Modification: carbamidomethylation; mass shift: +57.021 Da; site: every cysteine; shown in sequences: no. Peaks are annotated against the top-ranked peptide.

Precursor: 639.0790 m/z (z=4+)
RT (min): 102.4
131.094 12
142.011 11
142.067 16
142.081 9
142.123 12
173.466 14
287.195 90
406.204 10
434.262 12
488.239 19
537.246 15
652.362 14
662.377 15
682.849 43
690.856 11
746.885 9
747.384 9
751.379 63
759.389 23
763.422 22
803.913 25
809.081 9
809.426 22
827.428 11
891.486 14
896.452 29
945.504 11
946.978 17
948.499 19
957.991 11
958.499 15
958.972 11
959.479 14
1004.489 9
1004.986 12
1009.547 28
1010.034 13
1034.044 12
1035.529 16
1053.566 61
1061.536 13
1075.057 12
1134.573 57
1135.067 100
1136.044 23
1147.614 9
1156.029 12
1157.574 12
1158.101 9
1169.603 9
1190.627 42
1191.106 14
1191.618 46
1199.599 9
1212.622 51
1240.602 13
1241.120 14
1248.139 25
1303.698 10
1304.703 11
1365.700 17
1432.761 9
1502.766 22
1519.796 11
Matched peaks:
131.094,z1
287.195,z2
434.262,z3
662.377,z5
763.422,z6
891.486,z7
948.499,z8
1035.529,z9
682.849,z12 2+
751.379,z13 2+
809.426,z21 3+
1053.566,c9
1190.627,c10
1303.698,c11
652.362,c11 2+
1432.761,c12
1519.796,c13
803.913,c14 2+
896.452,c16 2+
946.978,c17 2+
1004.489,c18 2+
1134.573,c20 2+
1212.622,c21 2+
1365.700,z12+H
1502.766,z13+H
1004.986,c18 2+ M+1
1135.067,c20 2+ M+1
1304.703,c11 M+1
Possible peptides:
  [-17.0265]-QIIIEANDRHLESSGQTDIFRK (99%)
PTMs: cyclisation to pyroglutamate on the N-terminus
Precursor error: -4.5 ppm
Share of listed intensity explained: 62%
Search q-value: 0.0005
Measured neutral mass: 2552.287 Da
Stretches of unproven order: I2-R9

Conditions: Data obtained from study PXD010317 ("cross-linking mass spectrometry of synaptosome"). The biological source of the sample is Mus musculus. Recorded for this sample: run type: fraction series; strain: C57BL/6; material: hippocampus; extract: synaptosome fraction; treatment: DSSO cross-linking; fraction: SCX fraction 17. Proteins were proteolysed with trypsin. Instrument used: LTQ Orbitrap Elite. Fragmentation used: ETD.